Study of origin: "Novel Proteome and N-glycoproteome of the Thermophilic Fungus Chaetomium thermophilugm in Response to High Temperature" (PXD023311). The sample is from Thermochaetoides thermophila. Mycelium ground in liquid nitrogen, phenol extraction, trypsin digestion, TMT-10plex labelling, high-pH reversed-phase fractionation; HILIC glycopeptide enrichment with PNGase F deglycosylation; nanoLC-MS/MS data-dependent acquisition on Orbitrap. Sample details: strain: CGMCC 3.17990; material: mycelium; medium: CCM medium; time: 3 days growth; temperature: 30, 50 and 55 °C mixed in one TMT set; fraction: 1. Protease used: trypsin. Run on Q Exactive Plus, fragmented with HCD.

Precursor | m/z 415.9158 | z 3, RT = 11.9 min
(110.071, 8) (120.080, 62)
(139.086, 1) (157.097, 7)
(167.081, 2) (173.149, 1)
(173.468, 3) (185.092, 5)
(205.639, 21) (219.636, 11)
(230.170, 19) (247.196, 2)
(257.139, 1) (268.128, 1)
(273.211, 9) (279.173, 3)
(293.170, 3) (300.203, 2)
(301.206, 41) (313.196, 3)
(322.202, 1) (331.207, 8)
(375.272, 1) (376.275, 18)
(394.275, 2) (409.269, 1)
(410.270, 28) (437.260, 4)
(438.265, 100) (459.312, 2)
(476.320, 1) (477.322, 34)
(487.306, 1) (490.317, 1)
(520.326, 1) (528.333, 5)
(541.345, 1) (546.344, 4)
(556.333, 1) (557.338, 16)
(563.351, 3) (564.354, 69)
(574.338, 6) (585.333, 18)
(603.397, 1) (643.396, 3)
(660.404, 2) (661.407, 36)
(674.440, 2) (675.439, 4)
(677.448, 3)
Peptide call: [+229.1629]-AHFPSTK[+229.1629]
Probability correct: 0.99
Mods: a TMT 6/10/11-plex tag on the N-terminus and a TMT 6/10/11-plex tag on K7 | Chemical formula: C52[13C]8H94N12[15N]2O14 | Monoisotopic mass: 1244.7283 Da | Error: -2.2 ppm | Bond coverage: 6 of 6 | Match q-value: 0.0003 | Source protein: ATP citrate synthase (CTHT_0015950, G0S246) | Residues: 541-547 | Species: Chaetomium thermophilum
Explained peaks: 438.265 (b2+); 564.354 (y3+); 120.080 (immonium F); 301.206 (b1+); 661.407 (y4+); 477.322 (y2+); 410.270 (a2+); 230.170 (intact tag); 585.333 (b3+); 376.275 (y1+); 557.338 (a3+); 219.636 (b2++); 273.211 (a1+); 331.207 (y4++); 110.071 (immonium H); 157.097 (internal PS-CO); 185.092 (internal PS); 546.344 (y3-H2O+); 643.396 (y4-H2O+); 293.170 (b3++); 459.312 (y2-H2O+); 167.081 (internal PS-H2O); 322.202 (y4-H2O++)